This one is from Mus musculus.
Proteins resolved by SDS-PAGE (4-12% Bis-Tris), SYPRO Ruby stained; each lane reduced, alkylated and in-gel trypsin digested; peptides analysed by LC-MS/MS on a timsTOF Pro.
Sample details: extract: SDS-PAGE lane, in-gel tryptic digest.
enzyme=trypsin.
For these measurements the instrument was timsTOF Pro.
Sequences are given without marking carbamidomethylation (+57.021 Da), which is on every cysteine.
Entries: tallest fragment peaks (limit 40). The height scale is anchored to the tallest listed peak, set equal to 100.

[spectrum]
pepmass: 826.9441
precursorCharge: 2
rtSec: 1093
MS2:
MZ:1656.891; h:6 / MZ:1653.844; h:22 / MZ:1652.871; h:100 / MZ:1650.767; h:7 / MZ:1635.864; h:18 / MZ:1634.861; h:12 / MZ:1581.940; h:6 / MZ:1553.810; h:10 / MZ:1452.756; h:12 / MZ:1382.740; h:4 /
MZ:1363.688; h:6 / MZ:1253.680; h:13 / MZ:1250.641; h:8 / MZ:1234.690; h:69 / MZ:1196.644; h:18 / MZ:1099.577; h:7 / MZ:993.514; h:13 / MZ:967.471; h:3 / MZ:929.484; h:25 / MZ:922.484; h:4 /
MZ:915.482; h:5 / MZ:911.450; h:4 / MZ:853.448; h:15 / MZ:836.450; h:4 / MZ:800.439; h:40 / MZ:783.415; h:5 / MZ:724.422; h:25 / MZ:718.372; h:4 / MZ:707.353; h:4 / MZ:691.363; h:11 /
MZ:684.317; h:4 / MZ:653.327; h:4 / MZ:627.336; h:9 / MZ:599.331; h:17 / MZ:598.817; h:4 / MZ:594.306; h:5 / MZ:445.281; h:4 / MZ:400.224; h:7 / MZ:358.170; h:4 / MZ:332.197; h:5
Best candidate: VTAQGPGLEPSGNIANK (99%)
PTMs: none
Molecular formula: C70H117N21O25
Theoretical neutral mass: 1651.8529 Da
Explained intensity: 59%
Cleavages seen: 10 of 16
From protein: Filamin-A (Flna, Q8BTM8)
Residues: 384-400
Protein's organism: Mus musculus
Measured neutral mass: 1651.874 Da
Stretches of unproven order: G7-L8, P10-N13, A15-K17
Annotated peaks: 332.197 (y3), 400.224 (b4), 445.281 (y4), 594.306 (b7-NH3), 598.817 (y12^2), 599.331 (y6-NH3), 627.336 (y13^2), 691.363 (y14^2), 718.372 (y15-NH3^2), 783.415 (y8-NH3), 800.439 (y8), 853.448 (b9), 911.450 (y9-H2O), 929.484 (y9), 1099.577 (y11), 1196.644 (y12), 1253.680 (y13), 1363.688 (y14-H2O), 1452.756 (y15), 1553.810 (y16), 1652.871 (precursor)